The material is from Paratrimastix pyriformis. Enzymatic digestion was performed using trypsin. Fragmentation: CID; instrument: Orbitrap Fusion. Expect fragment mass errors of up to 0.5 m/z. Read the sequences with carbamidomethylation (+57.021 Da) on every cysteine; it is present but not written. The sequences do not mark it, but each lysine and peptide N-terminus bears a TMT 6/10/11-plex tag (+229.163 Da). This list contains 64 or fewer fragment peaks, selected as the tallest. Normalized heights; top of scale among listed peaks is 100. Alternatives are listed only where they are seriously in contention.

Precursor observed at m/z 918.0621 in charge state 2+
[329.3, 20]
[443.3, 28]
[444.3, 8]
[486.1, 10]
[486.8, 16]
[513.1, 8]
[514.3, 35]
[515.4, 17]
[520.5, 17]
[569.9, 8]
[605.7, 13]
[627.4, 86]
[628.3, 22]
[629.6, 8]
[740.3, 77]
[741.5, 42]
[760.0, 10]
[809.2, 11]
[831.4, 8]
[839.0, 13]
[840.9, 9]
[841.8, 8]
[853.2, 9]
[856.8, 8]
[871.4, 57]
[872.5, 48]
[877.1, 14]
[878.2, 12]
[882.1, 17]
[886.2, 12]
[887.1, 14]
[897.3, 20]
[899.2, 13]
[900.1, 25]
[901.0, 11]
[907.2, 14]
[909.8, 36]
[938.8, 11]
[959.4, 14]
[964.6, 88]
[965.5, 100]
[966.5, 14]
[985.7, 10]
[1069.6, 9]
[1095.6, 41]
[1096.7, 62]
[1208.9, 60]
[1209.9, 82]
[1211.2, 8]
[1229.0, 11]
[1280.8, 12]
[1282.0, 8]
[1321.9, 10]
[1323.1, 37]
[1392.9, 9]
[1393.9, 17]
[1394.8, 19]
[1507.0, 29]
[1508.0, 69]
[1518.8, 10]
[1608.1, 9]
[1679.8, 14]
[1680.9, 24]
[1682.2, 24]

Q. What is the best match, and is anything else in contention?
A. VNALLMPAVAALLGPR
How sure: 99%

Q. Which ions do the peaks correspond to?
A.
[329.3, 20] [y3 or b1]
[443.3, 28] [b2]
[444.3, 8] [b2 iso1]
[486.1, 10] [unknown]
[486.8, 16] [unknown]
[513.1, 8] [unknown]
[514.3, 35] [b3]
[515.4, 17] [unknown]
[520.5, 17] [unknown]
[569.9, 8] [b9^2]
[605.7, 13] [unknown]
[627.4, 86] [b4]
[628.3, 22] [b4 iso1]
[629.6, 8] [unknown]
[740.3, 77] [b5]
[741.5, 42] [b5 iso1]
[760.0, 10] [unknown]
[809.2, 11] [unknown]
[831.4, 8] [unknown]
[839.0, 13] [unknown]
[840.9, 9] [unknown]
[841.8, 8] [unknown]
[853.2, 9] [unknown]
[856.8, 8] [unknown]
[871.4, 57] [b6]
[872.5, 48] [unknown]
[877.1, 14] [unknown]
[878.2, 12] [unknown]
[882.1, 17] [unknown]
[886.2, 12] [unknown]
[887.1, 14] [unknown]
[897.3, 20] [unknown]
[899.2, 13] [unknown]
[900.1, 25] [unknown]
[901.0, 11] [unknown]
[907.2, 14] [unknown]
[909.8, 36] [unknown]
[938.8, 11] [unknown]
[959.4, 14] [unknown]
[964.6, 88] [y10]
[965.5, 100] [unknown]
[966.5, 14] [unknown]
[985.7, 10] [unknown]
[1069.6, 9] [unknown]
[1095.6, 41] [y11]
[1096.7, 62] [unknown]
[1208.9, 60] [y12]
[1209.9, 82] [b10]
[1211.2, 8] [unknown]
[1229.0, 11] [unknown]
[1280.8, 12] [b11]
[1282.0, 8] [unknown]
[1321.9, 10] [y13]
[1323.1, 37] [unknown]
[1392.9, 9] [y14]
[1393.9, 17] [b12]
[1394.8, 19] [unknown]
[1507.0, 29] [y15 or b13]
[1508.0, 69] [unknown]
[1518.8, 10] [unknown]
[1608.1, 9] [unknown]
[1679.8, 14] [unknown]
[1680.9, 24] [unknown]
[1682.2, 24] [unknown]

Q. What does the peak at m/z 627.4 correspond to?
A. Peak m/z 627.4 -> b4: the first 4 residues (VNAL), charge 1+.

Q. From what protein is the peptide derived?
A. glutamine--tRNA ligase (PAPYR_2615, A0ABQ8URK0), residues 139 to 154.